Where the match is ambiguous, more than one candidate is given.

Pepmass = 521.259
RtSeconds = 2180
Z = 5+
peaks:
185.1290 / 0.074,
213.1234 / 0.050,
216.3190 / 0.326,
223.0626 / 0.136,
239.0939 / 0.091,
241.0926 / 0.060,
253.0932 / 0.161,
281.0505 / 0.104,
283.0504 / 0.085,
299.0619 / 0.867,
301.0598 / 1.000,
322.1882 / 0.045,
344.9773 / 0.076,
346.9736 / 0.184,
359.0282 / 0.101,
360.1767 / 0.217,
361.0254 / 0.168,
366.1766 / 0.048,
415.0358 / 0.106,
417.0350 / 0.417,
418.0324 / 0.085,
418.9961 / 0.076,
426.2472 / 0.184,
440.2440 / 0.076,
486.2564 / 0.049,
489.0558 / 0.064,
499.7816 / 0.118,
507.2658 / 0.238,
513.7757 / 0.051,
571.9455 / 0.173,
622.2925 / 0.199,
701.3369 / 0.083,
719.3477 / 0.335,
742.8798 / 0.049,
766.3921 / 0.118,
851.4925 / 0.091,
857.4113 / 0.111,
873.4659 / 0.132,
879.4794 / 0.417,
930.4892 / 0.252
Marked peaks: {"y(6)": 719.3477, "y(4)": 507.2658, "y(6) 2+": 360.1767, "y(5)": 622.2925, "b(15) 3+": 571.9455, "b(2)": 253.0932, "b(15) 2+": 857.4113, "y(6)-H2O": 701.3369, "b(13) 2+": 742.8798, "b(3)": 366.1766, "y(2)": 322.1882}
Likeliest peptide: DHINKDAQTKSFVNDVAPDGQFR
Estimated confidence: very likely, 90%
Calculated monoisotopic mass: 2601.2572 Da; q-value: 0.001; From protein: Uncharacterized protein (HERILL_LOCUS5471, A0A7R8UKB6); Residues: 17-39; Order not fixed by the main ion series: D1-H2, N4-V13, N14-D15, V16-A17, G20-Q21, F22-R23

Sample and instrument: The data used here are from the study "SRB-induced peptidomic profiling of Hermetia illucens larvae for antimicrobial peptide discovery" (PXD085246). Sample origin: Hermetia illucens. The experiment did not involve protease digestion of the sample. Acquired on Q Exactive HF-X with HCD.